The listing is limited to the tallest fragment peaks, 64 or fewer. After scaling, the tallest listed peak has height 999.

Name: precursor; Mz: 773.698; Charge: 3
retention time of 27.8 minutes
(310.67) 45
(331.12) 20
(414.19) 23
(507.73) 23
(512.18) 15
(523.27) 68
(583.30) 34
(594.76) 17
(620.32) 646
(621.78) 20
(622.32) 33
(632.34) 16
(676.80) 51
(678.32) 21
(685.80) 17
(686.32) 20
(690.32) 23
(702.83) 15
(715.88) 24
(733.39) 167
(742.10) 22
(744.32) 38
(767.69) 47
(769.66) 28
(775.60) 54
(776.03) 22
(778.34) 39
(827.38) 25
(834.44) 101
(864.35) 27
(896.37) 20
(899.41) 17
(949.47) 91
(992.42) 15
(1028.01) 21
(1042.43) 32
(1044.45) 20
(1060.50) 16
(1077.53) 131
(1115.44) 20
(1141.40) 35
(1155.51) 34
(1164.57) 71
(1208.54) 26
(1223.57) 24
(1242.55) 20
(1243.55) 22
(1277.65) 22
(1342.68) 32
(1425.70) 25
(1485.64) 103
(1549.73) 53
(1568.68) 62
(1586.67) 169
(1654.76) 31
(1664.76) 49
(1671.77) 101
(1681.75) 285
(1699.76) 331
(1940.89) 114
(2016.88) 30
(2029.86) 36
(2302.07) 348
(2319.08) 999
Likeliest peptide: SYKPGSC[Carbamidomethyl]DFLSQDTLPAYNR, probability 90%
PTMs: carbamidomethylation on C7
Formula: C101H151N27O34S
Theoretical neutral mass: 2318.0637 Da
Observed mass: 2318.072 Da
Order taken from the database: S1-K3, P4-F9, A17-R20
Labelled peaks: 523.27 = y(4) | 620.32 = y(5) | 733.39 = y(6) | 834.44 = y(7) | 949.47 = y(8) | 1077.53 = y(9) | 1164.57 = y(10) | 1277.65 = y(11) | 1940.89 = y(17) | 1042.43 = b(9) | 1155.51 = b(10) | 1242.55 = b(11) | 621.78 = b(11)^2 | 685.80 = b(12)^2 | 1485.64 = b(13) | 1586.67 = b(14) | 1699.76 = b(15) | 1060.50 = y(9)-NH3 | 676.80 = b(12)-H2O^2 | 1568.68 = b(14)-H2O | 1681.75 = b(15)-H2O | 1671.77 = a(15) | 767.69 = p-H2O^3 | 2319.08 = p | 1243.55 = b(11)+i

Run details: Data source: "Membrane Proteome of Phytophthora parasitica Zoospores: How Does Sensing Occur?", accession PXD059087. Taxon: Phytophthora nicotianae. Sample conditions: material: zoospore flagella membrane fraction; time: zoospore stage; medium: V8 liquid medium, then 2% water agar for 7 days, zoospores released in water; extract: membrane-enriched (Mem-PER), SDS-PAGE gel band in-gel tryptic digest. The protein sample was treated with trypsin for digestion. The experiment used timsTOF Pro as its mass spectrometer.